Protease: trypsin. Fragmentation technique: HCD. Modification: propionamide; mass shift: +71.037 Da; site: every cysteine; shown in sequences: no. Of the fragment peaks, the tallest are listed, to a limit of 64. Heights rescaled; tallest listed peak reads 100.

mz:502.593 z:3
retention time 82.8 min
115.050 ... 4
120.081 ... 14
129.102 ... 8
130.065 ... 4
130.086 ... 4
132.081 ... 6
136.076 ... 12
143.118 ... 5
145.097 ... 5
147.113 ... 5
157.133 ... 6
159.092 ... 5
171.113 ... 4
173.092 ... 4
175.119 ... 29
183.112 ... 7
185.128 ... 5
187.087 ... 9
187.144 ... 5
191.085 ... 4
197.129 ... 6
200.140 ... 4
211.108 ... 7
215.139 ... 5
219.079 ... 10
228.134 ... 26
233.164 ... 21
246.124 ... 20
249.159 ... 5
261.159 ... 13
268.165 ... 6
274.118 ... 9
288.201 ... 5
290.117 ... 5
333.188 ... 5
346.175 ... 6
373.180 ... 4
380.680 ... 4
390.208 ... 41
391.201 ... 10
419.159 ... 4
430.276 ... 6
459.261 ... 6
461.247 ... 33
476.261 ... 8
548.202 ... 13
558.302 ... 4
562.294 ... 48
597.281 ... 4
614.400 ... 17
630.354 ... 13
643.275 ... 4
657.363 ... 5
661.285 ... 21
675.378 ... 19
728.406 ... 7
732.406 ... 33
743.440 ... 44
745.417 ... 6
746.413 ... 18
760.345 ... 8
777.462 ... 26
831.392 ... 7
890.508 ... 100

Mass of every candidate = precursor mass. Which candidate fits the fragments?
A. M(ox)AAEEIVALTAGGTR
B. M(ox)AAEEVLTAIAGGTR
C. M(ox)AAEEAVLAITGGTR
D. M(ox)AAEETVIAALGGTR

Final answer: A, M(ox)AAEEIVALTAGGTR.

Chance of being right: 99%
Identified fragments:
175.119: y1
333.188: y3
390.208: y4
461.247: y5
562.294: y6
675.378: y7
746.413: y8
219.079: b2
290.117: b3
419.159: b4
548.202: b5
661.285: b6
831.392: b8
373.180: y4-NH3
657.363: y7-H2O
728.406: y8-H2O
643.275: b6-H2O
191.085: a2